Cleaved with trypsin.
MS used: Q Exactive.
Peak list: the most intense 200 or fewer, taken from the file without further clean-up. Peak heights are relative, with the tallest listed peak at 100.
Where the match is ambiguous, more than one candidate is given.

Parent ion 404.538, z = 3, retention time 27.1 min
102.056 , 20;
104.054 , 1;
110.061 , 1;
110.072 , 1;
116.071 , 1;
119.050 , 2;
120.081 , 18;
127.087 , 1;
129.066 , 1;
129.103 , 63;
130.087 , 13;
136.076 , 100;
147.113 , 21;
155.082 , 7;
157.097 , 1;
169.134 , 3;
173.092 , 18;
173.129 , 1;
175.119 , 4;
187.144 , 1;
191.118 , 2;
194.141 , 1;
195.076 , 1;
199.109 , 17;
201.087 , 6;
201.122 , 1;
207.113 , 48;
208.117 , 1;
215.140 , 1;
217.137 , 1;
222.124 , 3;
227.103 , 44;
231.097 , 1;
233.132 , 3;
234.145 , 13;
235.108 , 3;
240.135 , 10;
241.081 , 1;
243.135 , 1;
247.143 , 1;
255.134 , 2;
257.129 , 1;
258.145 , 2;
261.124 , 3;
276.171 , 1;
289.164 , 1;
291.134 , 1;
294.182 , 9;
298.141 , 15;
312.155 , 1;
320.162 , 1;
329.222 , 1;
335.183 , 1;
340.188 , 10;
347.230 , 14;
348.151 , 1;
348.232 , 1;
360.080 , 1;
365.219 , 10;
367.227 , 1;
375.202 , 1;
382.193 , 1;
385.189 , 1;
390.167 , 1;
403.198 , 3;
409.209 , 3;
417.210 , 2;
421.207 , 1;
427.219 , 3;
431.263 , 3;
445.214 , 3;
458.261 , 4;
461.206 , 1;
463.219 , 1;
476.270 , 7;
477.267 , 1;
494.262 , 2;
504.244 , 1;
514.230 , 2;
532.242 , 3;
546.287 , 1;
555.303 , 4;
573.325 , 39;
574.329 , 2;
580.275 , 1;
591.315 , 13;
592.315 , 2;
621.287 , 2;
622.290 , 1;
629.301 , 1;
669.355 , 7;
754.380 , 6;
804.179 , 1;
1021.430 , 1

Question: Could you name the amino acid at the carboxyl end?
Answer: K (lysine).

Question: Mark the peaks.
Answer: 147.113 is y1, 294.182 is y2, 365.219 is y3, 494.262 is y4, 591.315 is y5, 754.380 is y6, 201.087 is b2, 621.287 is b5, 129.103 is y1-H2O, 130.087 is y1-NH3, 276.171 is y2-H2O, 173.092 is a2, 298.141 is PEA internal, 390.167 is YPE internal, 403.198 is EKY-H2O internal, 421.207 is EKY internal, 461.206 is YPEA internal, 102.056 is Imm-E, 120.081 is Imm-F, 136.076 is Imm-Y, 592.315 is y5 isotope, 622.290 is b5 isotope

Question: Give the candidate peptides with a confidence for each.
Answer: {"AEEKYPEAFK": "99%"}

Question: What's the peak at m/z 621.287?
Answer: m/z: 621.287 | Ion: b5 | Description: the first 5 residues (AEEKY), charge 1+